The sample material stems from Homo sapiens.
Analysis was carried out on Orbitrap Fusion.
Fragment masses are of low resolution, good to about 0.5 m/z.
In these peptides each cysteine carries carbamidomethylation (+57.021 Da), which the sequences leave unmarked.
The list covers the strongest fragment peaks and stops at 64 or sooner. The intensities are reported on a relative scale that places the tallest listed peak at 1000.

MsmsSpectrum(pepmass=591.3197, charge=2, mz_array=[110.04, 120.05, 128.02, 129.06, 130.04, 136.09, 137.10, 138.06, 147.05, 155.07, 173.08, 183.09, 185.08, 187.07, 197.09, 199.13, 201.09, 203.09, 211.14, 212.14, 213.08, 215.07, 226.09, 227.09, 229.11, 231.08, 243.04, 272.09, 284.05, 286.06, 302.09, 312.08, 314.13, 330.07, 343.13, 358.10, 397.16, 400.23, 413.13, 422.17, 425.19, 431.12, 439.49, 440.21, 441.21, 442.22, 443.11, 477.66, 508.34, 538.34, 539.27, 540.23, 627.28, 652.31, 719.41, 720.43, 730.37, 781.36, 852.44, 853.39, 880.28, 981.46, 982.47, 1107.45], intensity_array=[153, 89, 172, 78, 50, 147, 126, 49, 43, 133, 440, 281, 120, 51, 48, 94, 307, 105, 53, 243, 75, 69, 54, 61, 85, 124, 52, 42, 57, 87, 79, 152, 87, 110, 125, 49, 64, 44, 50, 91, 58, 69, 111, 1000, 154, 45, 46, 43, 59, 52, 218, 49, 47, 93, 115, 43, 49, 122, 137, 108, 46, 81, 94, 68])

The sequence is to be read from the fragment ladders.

The neutral mass calculated from the precursor m/z 591.3197 and charge 2+ is 1180.625 Da.

Beginning at water plus a proton (19.018), read the y ions from the C-terminus:
y 155.07: +136.05 = a stretch that the mass alone does not identify
y 212.14: +57.07 = G
y 343.13: +130.99 = M
y 440.21: +97.08 = P
y 539.27: +99.06 = V
y 652.31: +113.04 = L/I
y 781.36: +129.05 = E
y 852.44: +71.08 = A
y 981.46: +129.02 = E
Remaining mass between the last y ion and MH+: 200.17 = possibly A + E, or L/I + S, or T + V (order not shown)

For the b series, read from the N-terminus and start from a proton (1.007):
b2 201.09: +200.08 = possibly A + E, or L/I + S, or T + V (order not shown)
b3 330.07: +128.98 = E

So far the sequence reads [gap 200.08]EAELVPMG[gap 136.05], with masses in place of the unread parts. Each L may be isoleucine.

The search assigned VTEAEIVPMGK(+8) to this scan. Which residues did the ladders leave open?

VT accounts for the 200.08 gap (calc. 200.116).
K(+8) accounts for the 136.05 gap (calc. 136.109).
Whole peptide: calculated 1180.625 Da, measured 1180.625.

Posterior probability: 0.99
Interpreted peaks:
440.21 → y(4)+
173.08 → a(2)+
201.09 → b(2)+
183.09 → b(2)-H2O+
212.14 → y(2)+
539.27 → y(5)+
441.21 → y(4)+ isotope
312.08 → b(3)-H2O+
852.44 → y(8)+
155.07 → y(1)+
343.13 → y(3)+
781.36 → y(7)+
330.07 → b(3)+
652.31 → y(6)+
422.17 → y(4)-H2O+
981.46 → y(9)+
302.09 → a(3)+
540.23 → y(5)+ isotope